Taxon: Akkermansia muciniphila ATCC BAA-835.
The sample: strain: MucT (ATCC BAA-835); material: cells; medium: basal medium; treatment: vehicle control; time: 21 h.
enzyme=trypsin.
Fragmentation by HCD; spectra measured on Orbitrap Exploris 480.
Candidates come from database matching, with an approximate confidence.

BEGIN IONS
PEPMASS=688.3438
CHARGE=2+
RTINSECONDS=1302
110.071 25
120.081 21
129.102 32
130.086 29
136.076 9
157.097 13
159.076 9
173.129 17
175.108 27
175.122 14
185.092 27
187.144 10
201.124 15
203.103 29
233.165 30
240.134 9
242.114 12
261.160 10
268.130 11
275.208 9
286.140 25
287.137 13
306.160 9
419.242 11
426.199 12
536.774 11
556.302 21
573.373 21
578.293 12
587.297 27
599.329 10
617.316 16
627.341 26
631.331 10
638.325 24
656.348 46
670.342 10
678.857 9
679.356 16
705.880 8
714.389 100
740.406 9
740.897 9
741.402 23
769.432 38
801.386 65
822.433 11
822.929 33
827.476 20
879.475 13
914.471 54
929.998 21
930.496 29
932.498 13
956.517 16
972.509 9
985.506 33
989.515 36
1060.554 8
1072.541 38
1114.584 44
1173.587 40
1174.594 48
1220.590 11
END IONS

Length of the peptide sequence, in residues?
Residue count: 12.

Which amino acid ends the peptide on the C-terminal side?
R, that is, arginine.

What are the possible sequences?
1. TTTSALC[+71.0371]AHLMR [0.90]

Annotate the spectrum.
110.071 → imm. H
175.108 → a(2)
175.122 → y(1)
185.092 → b(2)-H2O
203.103 → b(2)
286.140 → b(3)-H2O
306.160 → y(2)
419.242 → y(3)
536.774 → y(9)++
556.302 → y(4)
578.293 → y(10)-H2O++
587.297 → y(10)++
627.341 → y(5)
801.386 → y(6)
914.471 → y(7)
985.506 → y(8)
1072.541 → y(9)
1173.587 → y(10)
1174.594 → y(10) M+1